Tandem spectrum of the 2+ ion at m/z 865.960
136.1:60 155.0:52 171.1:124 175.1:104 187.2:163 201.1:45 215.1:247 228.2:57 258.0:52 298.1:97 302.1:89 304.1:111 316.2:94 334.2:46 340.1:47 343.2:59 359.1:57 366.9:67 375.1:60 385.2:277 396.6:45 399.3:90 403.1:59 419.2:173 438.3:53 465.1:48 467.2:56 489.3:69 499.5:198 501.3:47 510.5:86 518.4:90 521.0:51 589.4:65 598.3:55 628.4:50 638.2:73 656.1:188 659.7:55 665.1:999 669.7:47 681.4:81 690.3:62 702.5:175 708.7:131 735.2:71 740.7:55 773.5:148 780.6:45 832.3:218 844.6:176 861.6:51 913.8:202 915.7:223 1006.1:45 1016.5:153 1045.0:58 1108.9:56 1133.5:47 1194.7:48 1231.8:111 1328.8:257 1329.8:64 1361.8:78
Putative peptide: DVTSPGGTTAAALAVLMR
Certainty: very strong
PTMs: none
Molecular formula: C73H127N21O25S
Calculated monoisotopic mass: 1729.9033 Da
Matched intensity: 55%
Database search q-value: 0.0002
Protein match: Pyrroline-5-carboxylate reductase (proC, A0AAX3WC11)
Organism: Methylorubrum extorquens
Precursor neutral mass: 1729.905 Da
Matched peaks: [(175.1, "y1"), (419.2, "y3"), (518.4, "y4"), (589.4, "y5"), (702.5, "y6"), (773.5, "y7"), (844.6, "y8"), (915.7, "y9"), (1231.8, "y13"), (1328.8, "y14"), (665.1, "y14++"), (708.7, "y15++"), (215.1, "b2"), (316.2, "b3"), (403.1, "b4"), (501.3, "y4-NH3"), (656.1, "y14-H2O++"), (298.1, "b3-H2O"), (385.2, "b4-H2O"), (187.2, "a2"), (1329.8, "y14 iso1")]

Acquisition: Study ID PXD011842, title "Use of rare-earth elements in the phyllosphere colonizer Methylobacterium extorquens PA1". The sample is from Methylorubrum extorquens PA1. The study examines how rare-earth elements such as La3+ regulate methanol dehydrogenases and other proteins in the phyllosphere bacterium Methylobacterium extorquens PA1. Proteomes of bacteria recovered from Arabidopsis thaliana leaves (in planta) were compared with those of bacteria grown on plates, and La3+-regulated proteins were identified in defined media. Recorded for this sample: strain: PA1; material: bacterial cells. The protease here was trypsin. Instrument: Orbitrap Fusion, HCD. The fragment scans are low resolution (about ±0.5 m/z).